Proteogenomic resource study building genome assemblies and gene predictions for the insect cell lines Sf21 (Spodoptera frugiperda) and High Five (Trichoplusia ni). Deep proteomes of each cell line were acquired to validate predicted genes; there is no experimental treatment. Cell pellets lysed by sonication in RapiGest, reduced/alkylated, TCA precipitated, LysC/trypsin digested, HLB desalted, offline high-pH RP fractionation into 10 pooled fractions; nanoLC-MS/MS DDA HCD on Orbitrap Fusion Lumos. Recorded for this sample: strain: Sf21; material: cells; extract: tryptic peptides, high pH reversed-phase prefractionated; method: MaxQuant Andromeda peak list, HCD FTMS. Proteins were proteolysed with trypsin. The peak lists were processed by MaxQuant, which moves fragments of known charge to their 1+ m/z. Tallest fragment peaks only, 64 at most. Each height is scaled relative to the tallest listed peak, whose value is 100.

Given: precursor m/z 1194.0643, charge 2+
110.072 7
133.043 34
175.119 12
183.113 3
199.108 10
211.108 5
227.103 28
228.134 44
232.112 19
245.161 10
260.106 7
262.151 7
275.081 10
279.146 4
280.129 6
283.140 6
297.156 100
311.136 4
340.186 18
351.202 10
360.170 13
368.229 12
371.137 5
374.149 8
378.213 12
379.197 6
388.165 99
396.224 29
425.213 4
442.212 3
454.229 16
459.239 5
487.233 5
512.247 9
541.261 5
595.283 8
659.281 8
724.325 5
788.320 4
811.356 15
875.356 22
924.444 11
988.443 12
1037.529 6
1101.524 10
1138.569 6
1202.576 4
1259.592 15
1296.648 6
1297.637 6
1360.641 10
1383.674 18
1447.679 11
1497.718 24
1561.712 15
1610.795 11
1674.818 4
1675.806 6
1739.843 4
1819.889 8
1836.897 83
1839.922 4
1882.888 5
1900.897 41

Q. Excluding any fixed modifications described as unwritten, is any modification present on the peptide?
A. Yes, carbamidomethylation on C3 and oxidation on M17.

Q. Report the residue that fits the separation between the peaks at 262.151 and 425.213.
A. The difference is 163.062, which corresponds to tyrosine (Y), residue mass 163.063.

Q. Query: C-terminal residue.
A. It is arginine (R).

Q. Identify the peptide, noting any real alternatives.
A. LNC(+57.02)VPELNSTGTLLSEM(+15.99)SYSR (99%)

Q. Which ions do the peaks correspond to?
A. {"133.043": "imm C(cam)", "175.119": "y1", "211.108": "b2-NH3", "228.134": "b2", "262.151": "y2", "340.186": "internal PEL", "360.170": "a3", "371.137": "b3-NH3", "374.149": "internal NC(+57.02)V", "388.165": "b3", "425.213": "y3", "454.229": "internal PELN", "459.239": "a4", "487.233": "b4", "512.247": "y4", "541.261": "internal PELNS", "595.283": "y5-CH4SO", "659.281": "y5", "724.325": "y6-CH4SO", "788.320": "y6", "811.356": "y7-CH4SO", "875.356": "y7", "924.444": "y8-CH4SO", "988.443": "y8", "1037.529": "y9-CH4SO", "1101.524": "y9", "1138.569": "y10-CH4SO", "1202.576": "y10", "1259.592": "y11", "1296.648": "y12-CH4SO", "1360.641": "y12", "1383.674": "y13-CH4SO", "1447.679": "y13", "1497.718": "y14-CH4SO", "1561.712": "y14", "1610.795": "y15-CH4SO", "1739.843": "y16-CH4SO", "1836.897": "y17-CH4SO", "1882.888": "y17-H2O", "1900.897": "y17"}

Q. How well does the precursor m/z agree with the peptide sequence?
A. Error in ppm: -0.2 (calculated m/z 1194.0645).